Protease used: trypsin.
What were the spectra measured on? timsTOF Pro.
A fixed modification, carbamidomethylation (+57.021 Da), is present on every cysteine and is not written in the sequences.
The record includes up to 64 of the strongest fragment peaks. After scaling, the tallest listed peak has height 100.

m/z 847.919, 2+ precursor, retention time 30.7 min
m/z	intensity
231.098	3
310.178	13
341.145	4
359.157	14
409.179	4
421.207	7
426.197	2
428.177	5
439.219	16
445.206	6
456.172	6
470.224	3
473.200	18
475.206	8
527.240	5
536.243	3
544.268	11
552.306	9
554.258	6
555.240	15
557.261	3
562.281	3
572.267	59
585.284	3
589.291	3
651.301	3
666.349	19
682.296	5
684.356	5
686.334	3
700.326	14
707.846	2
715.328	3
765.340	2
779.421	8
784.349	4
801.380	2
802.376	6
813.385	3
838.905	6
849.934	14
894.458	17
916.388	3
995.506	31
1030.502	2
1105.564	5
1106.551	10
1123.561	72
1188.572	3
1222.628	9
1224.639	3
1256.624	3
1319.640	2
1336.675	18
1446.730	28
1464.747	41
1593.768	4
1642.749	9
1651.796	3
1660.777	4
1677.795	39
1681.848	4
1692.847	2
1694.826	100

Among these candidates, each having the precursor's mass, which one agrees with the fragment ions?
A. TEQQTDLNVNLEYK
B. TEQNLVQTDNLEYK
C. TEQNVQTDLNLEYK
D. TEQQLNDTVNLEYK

C, peptide TEQNVQTDLNLEYK.

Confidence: 99%
Peak labels:
p+ 1694.83
y9+ 1123.56
b5+ 572.27
y12+ 1464.75
y8+ 995.51
y12-H2O+ 1446.73
y5+ 666.35
b4+ 473.20
y11+ 1336.68
y7+ 894.46
y3+ 439.22
b5-NH3+ 555.24
b3+ 359.16
b6+ 700.33
y2+ 310.18
y9-NH3+ 1106.55
y10+ 1222.63
y4+ 552.31
y6+ 779.42
y3-H2O+ 421.21
p-H2O++ 838.91
a4+ 445.21
b5-H2O+ 554.26
b4-NH3+ 456.17
y9-H2O+ 1105.56
b7-NH3+ 784.35
y13+ 1593.77
b3-H2O+ 341.15
b8+ 916.39
b2+ 231.10
b11+ 1256.62
y9++ 562.28
y11-NH3+ 1319.64
b7+ 801.38